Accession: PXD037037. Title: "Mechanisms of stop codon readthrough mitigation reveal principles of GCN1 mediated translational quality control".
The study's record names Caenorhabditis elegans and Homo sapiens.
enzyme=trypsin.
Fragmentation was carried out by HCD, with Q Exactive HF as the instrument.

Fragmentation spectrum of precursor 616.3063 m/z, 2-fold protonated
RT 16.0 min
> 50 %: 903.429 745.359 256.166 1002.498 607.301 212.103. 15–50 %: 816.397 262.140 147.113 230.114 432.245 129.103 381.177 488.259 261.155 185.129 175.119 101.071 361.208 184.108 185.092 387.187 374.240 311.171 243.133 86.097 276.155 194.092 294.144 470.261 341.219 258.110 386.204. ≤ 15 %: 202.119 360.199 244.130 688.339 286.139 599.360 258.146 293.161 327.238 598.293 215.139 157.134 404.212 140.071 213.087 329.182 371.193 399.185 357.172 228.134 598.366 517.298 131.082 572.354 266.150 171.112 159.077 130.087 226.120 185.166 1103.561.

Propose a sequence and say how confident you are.
QTVSAGAEQGQR (0.99)

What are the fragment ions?
- 903.429: y9
- 745.359: y7
- 1002.498: y10
- 607.301: prec-H2O++
- 212.103: b2-H2O
- 816.397: y8
- 230.114: b2
- 488.259: y4
- 175.119: y1
- 101.071: a1
- 311.171: b3-H2O
- 258.110: internal-EQ
- 202.119: a2
- 360.199: y3
- 688.339: y6
- 258.146: internal-VSA
- 213.087: b2-NH3
- 329.182: b3
- 399.185: b4-NH3
- 131.082: internal-SA-CO
- 159.077: internal-SA